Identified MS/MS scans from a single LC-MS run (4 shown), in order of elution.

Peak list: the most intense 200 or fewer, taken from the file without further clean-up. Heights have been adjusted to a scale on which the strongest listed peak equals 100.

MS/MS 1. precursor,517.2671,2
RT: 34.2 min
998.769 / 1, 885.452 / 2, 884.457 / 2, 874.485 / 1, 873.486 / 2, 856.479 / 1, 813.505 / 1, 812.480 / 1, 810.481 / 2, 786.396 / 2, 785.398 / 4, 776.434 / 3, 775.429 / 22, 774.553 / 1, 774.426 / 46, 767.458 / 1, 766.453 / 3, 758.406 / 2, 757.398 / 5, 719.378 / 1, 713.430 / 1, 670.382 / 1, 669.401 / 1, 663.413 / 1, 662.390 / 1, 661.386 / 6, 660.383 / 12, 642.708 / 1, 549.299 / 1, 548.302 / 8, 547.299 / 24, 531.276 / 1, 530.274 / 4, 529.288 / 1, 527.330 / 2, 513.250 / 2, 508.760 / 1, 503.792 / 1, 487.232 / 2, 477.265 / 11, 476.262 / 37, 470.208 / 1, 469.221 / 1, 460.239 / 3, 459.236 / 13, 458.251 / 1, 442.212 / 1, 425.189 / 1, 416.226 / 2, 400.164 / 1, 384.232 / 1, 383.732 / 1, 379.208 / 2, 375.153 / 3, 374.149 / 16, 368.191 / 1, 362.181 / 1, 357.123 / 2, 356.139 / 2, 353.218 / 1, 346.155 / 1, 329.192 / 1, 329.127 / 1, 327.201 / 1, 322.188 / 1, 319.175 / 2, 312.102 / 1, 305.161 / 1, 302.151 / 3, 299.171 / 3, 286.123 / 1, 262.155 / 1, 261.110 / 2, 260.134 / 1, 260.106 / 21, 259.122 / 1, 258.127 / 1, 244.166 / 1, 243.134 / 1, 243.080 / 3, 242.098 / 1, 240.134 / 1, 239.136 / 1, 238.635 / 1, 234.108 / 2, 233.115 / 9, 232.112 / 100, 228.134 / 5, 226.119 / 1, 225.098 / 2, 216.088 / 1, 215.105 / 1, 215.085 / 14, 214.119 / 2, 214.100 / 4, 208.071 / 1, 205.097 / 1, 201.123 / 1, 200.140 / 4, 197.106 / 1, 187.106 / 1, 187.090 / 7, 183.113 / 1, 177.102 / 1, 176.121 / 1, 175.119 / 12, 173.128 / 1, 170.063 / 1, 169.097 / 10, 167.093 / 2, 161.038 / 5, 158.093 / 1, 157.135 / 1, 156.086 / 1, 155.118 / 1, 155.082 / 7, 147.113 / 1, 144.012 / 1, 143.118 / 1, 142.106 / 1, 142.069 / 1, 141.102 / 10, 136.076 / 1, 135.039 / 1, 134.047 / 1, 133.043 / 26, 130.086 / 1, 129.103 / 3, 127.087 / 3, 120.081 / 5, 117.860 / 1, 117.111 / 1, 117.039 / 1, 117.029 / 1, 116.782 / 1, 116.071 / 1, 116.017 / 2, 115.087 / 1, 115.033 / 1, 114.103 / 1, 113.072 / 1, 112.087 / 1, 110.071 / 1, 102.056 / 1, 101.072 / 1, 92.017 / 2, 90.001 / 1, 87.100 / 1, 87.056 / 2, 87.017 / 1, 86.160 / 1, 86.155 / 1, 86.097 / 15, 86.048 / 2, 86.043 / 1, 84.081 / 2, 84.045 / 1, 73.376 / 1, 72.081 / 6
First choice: C[Carbamidomethyl]VNLAPGFR
Estimated confidence: confident
Mass error: +2.1 ppm
Observed mass: 1032.520 Da
Stretches of unproven order: C1-V2
Ions assigned: 232.112 a2, 774.426 y7, 476.262 y4, 133.043 a1, 547.299 y5, 775.429 y7 isotope, 260.106 b2, 374.149 b3, 86.097 immonium L/I, 459.236 y4-NH3, 660.383 y6, 175.119 y1, 477.265 y4 isotope, 141.102 int AP-CO, 169.097 int AP, 233.115 a2 isotope, 548.302 y5 isotope, 155.082 int PG, 72.081 immonium V, 661.386 y6 isotope, 120.081 immonium F, 228.134 int NL, 757.398 y7-NH3, 200.140 int NL-CO, 530.274 y5-NH3, 375.153 b3 isotope, 776.434 y7 2nd isotope, 460.239 y4-NH3 isotope, 302.151 int PGF, 127.087 int PG-CO, 299.171 int NLA, 261.110 b2 isotope, 758.406 y7-NH3 isotope, 356.139 b3-H2O, 487.232 b4, 357.123 b3-NH3, 379.208 y3, 214.119 int VN, 87.056 immonium N, 238.635 y4++, 305.161 y2-NH3, 112.087 immonium R-NH3, 158.093 y1-NH3, 458.251 y4-H2O, 346.155 a3, 327.201 int VNL, 322.188 y2, 470.208 b4-NH3, 531.276 y5-NH3 isotope, 362.181 y3-NH3, 134.047 a1 isotope, 205.097 int GF, 239.136 y4++ isotope, 242.098 b2-H2O, 662.390 y6 2nd isotope, 142.106 int AP-CO isotope, 177.102 int GF-CO, 226.119 int APG, 176.121 y1 isotope, 469.221 b4-H2O, 156.086 int PG isotope

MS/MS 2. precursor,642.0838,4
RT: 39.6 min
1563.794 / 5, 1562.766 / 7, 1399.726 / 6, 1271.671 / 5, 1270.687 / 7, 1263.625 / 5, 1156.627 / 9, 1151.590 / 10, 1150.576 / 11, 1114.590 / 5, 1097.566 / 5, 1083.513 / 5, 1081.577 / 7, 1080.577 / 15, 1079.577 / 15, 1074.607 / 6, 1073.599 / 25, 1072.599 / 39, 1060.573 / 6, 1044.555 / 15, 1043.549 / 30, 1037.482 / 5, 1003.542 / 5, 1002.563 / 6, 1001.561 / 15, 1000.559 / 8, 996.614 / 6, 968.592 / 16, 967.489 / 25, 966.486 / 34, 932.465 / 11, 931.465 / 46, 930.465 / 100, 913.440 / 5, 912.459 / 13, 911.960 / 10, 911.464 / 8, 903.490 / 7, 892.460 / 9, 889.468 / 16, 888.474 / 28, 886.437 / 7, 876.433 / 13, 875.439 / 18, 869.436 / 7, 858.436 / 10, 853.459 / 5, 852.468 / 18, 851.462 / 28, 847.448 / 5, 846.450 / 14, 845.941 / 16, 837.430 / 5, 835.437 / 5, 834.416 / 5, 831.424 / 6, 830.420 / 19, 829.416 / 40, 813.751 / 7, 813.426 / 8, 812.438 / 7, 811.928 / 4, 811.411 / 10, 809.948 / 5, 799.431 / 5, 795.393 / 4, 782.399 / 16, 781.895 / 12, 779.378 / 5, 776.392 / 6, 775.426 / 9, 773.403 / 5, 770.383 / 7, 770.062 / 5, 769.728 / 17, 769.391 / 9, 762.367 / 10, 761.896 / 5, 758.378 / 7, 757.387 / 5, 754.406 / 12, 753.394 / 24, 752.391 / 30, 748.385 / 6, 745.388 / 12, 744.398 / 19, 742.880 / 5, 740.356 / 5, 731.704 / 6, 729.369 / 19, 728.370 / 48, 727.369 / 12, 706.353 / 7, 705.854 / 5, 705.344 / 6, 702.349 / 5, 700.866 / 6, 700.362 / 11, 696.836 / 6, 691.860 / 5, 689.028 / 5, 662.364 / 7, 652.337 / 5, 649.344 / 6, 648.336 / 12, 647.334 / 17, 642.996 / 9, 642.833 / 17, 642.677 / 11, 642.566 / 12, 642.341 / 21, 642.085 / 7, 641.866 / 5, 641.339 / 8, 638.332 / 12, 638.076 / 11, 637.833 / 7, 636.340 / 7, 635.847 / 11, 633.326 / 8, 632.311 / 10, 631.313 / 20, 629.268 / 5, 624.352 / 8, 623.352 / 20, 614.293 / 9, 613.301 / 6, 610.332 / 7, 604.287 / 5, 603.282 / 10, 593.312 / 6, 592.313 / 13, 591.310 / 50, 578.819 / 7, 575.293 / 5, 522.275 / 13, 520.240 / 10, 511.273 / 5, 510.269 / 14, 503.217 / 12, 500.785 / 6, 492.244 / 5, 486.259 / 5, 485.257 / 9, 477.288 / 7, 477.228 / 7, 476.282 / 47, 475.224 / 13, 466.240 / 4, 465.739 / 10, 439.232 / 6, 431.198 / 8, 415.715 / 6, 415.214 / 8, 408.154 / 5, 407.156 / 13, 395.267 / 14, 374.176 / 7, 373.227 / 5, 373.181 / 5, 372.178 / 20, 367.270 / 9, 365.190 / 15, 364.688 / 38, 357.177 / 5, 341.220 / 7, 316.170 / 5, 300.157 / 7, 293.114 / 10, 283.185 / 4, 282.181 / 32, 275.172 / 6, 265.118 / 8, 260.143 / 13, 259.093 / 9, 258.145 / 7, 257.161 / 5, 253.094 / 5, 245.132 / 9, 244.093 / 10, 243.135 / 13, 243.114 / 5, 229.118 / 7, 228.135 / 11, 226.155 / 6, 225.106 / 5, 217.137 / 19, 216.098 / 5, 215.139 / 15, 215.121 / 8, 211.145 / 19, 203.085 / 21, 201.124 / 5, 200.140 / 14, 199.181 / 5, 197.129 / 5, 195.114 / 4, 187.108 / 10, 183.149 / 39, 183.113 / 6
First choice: KMLEEIMKYENLITTHDSTIR
Estimated confidence: confident
Mass error: +3.2 ppm
Observed mass: 2564.306 Da
Stretches of unproven order: K1-M2, S18-R21
Ions assigned: 930.465 y8, 591.310 y5, 728.370 y6, 476.282 y4, 931.465 y8 isotope, 829.416 y7, 364.688 y6++, 1043.549 y9, 631.313 b5, 372.178 int LEE, 729.369 y6 isotope, 744.398 b6, 830.420 y7 isotope, 875.439 b7, 769.728 y19+++ isotope, 782.399 y13++ isotope, 845.941 y14++, 365.190 y6++ isotope, 1044.555 y9 isotope, 846.450 y14++ isotope, 407.156 int YEN, 912.459 y8-H2O, 592.313 y5 isotope, 522.275 y9++, 260.143 b2, 727.369 b6-NH3, 781.895 y13++, 503.217 int MLEE, 635.847 y11++, 700.362 y12++, 932.465 y8 2nd isotope, 465.739 y8++, 520.240 int YENL, 632.311 b5 isotope, 911.960 y15++ isotope, 811.411 y7-H2O, 614.293 b5-NH3, 769.391 y19+++, 1156.627 y10, 415.214 y7++, 911.464 y15++, 341.220 int NLI, 637.833 precursor-NH3++++, 578.819 y10++, 1562.766 y13, 1270.687 y11, 374.176 int MLE, 477.288 y4 isotope, 642.085 precursor++++, 593.312 y5 2nd isotope, 415.715 y7++ isotope, 1399.726 y12, 731.704 y18+++, 613.301 b5-H2O, 696.836 b11-NH3++, 705.344 b11++, 700.866 y12++ isotope, 831.424 y7 2nd isotope, 770.062 y19+++ 2nd isotope, 373.227 b3, 373.181 int LEE isotope, 847.448 a7, 913.440 y8-NH3, 1003.542 b8, 243.114 b2-NH3, 357.177 int ENL, 575.293 b9-NH3++, 837.430 y14-NH3++, 466.240 y8++ isotope

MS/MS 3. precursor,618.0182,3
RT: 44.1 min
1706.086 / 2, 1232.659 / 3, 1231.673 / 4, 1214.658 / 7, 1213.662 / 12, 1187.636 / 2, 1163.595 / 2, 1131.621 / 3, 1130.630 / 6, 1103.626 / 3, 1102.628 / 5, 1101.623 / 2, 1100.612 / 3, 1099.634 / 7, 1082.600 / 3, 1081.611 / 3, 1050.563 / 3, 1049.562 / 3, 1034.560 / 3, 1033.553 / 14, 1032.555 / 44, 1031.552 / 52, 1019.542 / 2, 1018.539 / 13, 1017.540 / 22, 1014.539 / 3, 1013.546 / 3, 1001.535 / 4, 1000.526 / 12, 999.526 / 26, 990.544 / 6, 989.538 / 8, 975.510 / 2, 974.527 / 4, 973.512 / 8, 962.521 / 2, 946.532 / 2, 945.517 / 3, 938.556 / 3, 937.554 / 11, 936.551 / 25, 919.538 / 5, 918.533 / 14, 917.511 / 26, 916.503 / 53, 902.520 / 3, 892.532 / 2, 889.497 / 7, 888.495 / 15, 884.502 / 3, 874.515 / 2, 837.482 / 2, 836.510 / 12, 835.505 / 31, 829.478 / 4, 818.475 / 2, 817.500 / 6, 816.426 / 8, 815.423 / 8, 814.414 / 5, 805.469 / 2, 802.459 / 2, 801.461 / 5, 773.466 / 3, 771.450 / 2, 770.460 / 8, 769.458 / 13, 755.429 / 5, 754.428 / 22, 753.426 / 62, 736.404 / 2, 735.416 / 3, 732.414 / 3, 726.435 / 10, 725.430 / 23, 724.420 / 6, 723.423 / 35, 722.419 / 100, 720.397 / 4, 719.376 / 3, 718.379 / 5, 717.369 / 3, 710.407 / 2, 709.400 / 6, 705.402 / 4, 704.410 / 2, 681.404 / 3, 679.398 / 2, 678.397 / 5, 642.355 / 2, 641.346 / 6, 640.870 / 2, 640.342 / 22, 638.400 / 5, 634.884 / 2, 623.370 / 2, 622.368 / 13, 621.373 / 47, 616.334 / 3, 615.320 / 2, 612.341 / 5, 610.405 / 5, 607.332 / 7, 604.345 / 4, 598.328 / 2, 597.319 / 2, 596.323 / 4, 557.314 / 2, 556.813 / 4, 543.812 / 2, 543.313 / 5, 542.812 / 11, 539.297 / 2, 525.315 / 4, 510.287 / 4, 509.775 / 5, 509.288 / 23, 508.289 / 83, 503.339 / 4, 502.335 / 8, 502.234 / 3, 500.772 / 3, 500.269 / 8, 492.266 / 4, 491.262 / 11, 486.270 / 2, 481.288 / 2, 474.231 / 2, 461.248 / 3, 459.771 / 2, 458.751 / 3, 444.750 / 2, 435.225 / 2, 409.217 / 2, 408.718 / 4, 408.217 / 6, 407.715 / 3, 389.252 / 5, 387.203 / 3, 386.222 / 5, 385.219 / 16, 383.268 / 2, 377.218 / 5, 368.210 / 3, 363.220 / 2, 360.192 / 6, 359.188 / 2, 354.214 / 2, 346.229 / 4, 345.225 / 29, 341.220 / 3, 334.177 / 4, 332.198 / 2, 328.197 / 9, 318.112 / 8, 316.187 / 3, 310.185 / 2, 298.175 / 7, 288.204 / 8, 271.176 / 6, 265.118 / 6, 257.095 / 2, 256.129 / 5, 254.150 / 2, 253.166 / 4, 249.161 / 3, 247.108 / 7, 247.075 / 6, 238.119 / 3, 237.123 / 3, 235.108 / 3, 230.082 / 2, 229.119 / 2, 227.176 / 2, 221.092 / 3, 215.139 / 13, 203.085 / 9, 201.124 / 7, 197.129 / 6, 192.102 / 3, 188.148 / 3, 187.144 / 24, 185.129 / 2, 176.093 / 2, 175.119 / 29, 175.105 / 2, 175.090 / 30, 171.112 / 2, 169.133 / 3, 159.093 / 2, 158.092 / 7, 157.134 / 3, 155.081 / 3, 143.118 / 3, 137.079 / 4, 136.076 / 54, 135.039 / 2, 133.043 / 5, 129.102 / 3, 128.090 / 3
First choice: DLRPGTLYTLTLYGLR
Estimated confidence: confident
Mass error: +4.0 ppm
Observed mass: 1851.033 Da
Stretches of unproven order: D1-L2, P4-G5
Ions assigned: 722.419 y6, 508.289 y4, 753.426 b7, 136.076 immonium Y, 621.373 y5, 723.423 y6 isotope, 835.505 y7, 345.225 y3, 175.119 y1, 999.526 b9-H2O, 936.551 y8, 187.144 int TL-CO, 725.430 a7, 509.288 y4 isotope, 754.428 b7 isotope, 1017.540 b9, 640.342 b6, 385.219 b3, 918.533 y8-H2O, 215.139 int TL, 1018.539 b9 isotope, 1000.526 b9-H2O isotope, 836.510 y7 isotope, 1213.662 b11-H2O, 937.554 y8 isotope, 491.262 y4-NH3, 726.435 a7 isotope, 328.197 y3-NH3, 989.538 a9, 500.269 b9-H2O++, 288.204 y2, 201.124 a2, 607.332 b11-H2O++, 247.108 int YT-H2O, 298.175 int TLT-H2O, 1214.658 b11-H2O isotope, 158.092 y1-NH3, 271.176 y2-NH3, 197.129 int TL-H2O, 724.420 y6 2nd isotope, 817.500 y7-H2O, 265.118 int YT, 641.346 b6 isotope, 1130.630 b10, 990.544 a9 isotope, 612.341 precursor-NH3+++, 1102.628 a10, 377.218 b7++, 386.222 b3 isotope, 256.129 int PGT, 919.538 y8-H2O isotope, 755.429 b7 2nd isotope, 556.813 b10-H2O++, 510.287 y4 2nd isotope, 492.266 y4-NH3 isotope, 604.345 y5-NH3, 346.229 y3 isotope, 1001.535 b9-H2O 2nd isotope, 1231.673 b11, 705.402 y6-NH3, 137.079 immonium Y isotope, 334.177 int LYG, 143.118 int GL-CO, 458.751 b8++, 155.081 int PG, 221.092 int YG, 237.123 int YT-CO, 316.187 int TLT, 616.334 b11++, 735.416 b7-H2O, 1103.626 a10 isotope, 238.119 int PGT-H2O, 500.772 b9-H2O++ isotope, 1081.611 y9-H2O, 368.210 b7-H2O++, 1082.600 y9-NH3, 188.148 int TL-CO isotope, 938.556 y8 2nd isotope, 704.410 y6-H2O, 435.225 int GTLY, 736.404 b7-NH3, 459.771 y8-H2O++, 818.475 y7-NH3, 557.314 b10-H2O++ isotope, 539.297 b5, 171.112 int GL, 1019.542 b9 2nd isotope, 642.355 b6 2nd isotope, 229.119 b2

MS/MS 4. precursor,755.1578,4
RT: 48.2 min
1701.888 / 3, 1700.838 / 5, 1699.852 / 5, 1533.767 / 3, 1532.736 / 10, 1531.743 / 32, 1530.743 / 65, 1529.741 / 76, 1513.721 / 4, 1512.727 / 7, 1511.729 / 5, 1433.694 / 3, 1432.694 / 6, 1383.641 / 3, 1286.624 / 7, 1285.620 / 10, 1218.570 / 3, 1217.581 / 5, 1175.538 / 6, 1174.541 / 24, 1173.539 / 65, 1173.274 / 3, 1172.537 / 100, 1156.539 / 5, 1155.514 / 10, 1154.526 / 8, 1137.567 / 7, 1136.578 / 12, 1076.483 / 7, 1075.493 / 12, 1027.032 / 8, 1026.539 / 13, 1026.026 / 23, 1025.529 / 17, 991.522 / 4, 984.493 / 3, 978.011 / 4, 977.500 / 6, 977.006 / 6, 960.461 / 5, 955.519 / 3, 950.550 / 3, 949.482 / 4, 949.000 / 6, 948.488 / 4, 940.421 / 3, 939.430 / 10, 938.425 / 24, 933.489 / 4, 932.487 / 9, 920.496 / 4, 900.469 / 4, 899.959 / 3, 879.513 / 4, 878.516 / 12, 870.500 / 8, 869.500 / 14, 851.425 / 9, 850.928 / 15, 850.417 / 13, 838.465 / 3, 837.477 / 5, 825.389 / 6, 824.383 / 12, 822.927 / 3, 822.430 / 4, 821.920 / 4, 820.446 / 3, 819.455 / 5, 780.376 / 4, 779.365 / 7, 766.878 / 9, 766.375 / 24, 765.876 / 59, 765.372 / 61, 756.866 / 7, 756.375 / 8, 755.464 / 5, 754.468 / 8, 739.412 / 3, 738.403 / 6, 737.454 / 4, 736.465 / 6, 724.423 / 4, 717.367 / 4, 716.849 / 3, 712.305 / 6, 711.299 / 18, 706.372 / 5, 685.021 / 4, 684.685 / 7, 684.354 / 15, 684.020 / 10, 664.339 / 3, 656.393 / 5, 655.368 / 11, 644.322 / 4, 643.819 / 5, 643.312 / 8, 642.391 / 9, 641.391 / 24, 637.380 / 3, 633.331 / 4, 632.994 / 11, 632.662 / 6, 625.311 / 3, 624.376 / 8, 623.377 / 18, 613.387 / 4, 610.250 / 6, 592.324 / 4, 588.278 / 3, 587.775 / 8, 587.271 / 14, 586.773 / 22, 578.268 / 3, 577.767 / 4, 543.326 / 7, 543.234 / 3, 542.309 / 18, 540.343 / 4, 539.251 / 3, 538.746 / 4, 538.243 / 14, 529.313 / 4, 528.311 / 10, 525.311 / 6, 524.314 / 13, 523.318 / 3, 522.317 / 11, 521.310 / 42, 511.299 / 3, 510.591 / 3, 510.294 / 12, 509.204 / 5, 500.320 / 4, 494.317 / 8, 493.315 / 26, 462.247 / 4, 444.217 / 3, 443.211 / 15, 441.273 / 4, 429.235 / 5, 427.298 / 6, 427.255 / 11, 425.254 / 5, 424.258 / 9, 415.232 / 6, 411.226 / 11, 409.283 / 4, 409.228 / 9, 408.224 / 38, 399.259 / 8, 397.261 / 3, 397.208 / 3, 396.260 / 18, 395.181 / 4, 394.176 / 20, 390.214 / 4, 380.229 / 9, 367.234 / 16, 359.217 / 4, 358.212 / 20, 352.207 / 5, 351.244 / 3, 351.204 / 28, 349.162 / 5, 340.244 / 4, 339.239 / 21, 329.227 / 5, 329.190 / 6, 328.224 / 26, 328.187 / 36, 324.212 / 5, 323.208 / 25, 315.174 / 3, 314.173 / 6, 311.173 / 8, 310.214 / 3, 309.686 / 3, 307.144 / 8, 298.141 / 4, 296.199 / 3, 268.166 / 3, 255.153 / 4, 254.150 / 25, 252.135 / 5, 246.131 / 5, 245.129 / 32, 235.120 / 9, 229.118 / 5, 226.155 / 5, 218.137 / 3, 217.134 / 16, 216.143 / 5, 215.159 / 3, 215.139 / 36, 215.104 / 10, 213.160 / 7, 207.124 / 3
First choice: TIIVDVLDVPGPVGIPFLPHNLTTDSC[Carbamidomethyl]K
Estimated confidence: confident
Mass error: +2.6 ppm
Observed mass: 3016.602 Da
Stretches of unproven order: T1-I2, D5-V6, L7-D8, C27-K28
Ions assigned: 1172.537 y10, 1529.741 y13, 1530.743 y13 isotope, 1173.539 y10 isotope, 765.372 y13++, 765.876 y13++ isotope, 521.310 int PGPVGI, 408.224 int PGPVG, 215.139 b2, 328.187 int IVD, 245.129 int PF, 1531.743 y13 2nd isotope, 351.204 int VPGP, 328.224 b3, 254.150 int VPG, 1174.541 y10 2nd isotope, 938.425 y8, 766.375 y13++ 2nd isotope, 641.391 b6, 1026.026 y19++ isotope, 586.773 y10++, 394.176 y3, 358.212 int IPF, 711.299 y6, 623.377 b6-H2O, 1025.529 y19++, 367.234 int PVGI, 217.134 int PF-CO, 684.354 y19+++ isotope, 443.211 int DVLD, 587.271 y10++ isotope, 869.500 b8, 538.243 y9++, 524.314 b5-H2O, 824.383 y7, 1075.493 y9, 632.994 y17+++ isotope, 427.255 int IVDV, 522.317 int PGPVGI isotope, 1532.736 y13 3rd isotope, 939.430 y8 isotope, 1285.620 y11, 215.104 int VD, 1155.514 y10-NH3, 684.020 y19+++, 235.120 int PH, 642.391 b6 isotope, 766.878 y13++ 3rd isotope, 409.228 int PGPVG isotope, 307.144 y2, 587.775 y10++ 2nd isotope, 311.173 int GPVG, 1154.526 y10-H2O, 870.500 b8 isotope, 624.376 b6-H2O isotope, 643.312 y11++, 213.160 int IV, 1512.727 y13-NH3, 1286.624 y11 isotope, 684.685 y19+++ 2nd isotope, 756.866 y13-NH3++, 610.250 y5, 329.190 int IVD isotope, 415.232 int GIPF, 977.500 y18++ isotope, 427.298 b4, 736.465 b7-H2O, 632.662 y17+++, 1175.538 y10 3rd isotope, 977.006 y18++, 314.173 int VDV, 1432.694 y12, 712.305 y6 isotope, 825.389 y7 isotope, 229.118 int LD, 643.819 y11++ isotope, 352.207 int VPGP isotope, 1511.729 y13-H2O, 246.131 int PF isotope, 1699.852 y15, 706.372 int PFLPHN, 329.227 b3 isotope, 252.135 int PGP, 349.162 int PHN, 216.143 b2 isotope, 509.204 y4, 538.746 y9++ isotope, 462.247 int LPHN, 441.273 int IIVD, 633.331 y17+++ 2nd isotope, 644.322 y11++ 2nd isotope, 359.217 int IPF isotope, 255.153 int VPG isotope, 948.488 y17++, 821.920 y14++, 409.283 b4-H2O, 592.324 int PFLPH, 395.181 y3 isotope, 1513.721 y13-NH3 isotope, 685.021 y19+++ 3rd isotope, 900.469 y16++ isotope, 577.767 y10-H2O++, 899.959 y16++, 207.124 int PH-CO, 523.318 int PGPVGI 2nd isotope, 716.849 y12++, 444.217 int DVLD isotope, 588.278 y10++ 3rd isotope, 268.166 int GIP, 310.214 b3-H2O, 510.591 y13+++, 578.268 y10-H2O++ isotope, 950.550 b9-H2O, 1433.694 y12 isotope, 218.137 int PF-CO isotope, 664.339 int PHNLTT, 539.251 y9++ 2nd isotope, 315.174 int VDV isotope

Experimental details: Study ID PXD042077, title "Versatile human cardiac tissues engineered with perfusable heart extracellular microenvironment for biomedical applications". The sample under study is from Sus scrofa domesticus. The sample: material: decellularized heart extracellular matrix hydrogel. Enzyme used for proteolysis: trypsin. Fragmentation was carried out by HCD, with Q Exactive HF as the instrument.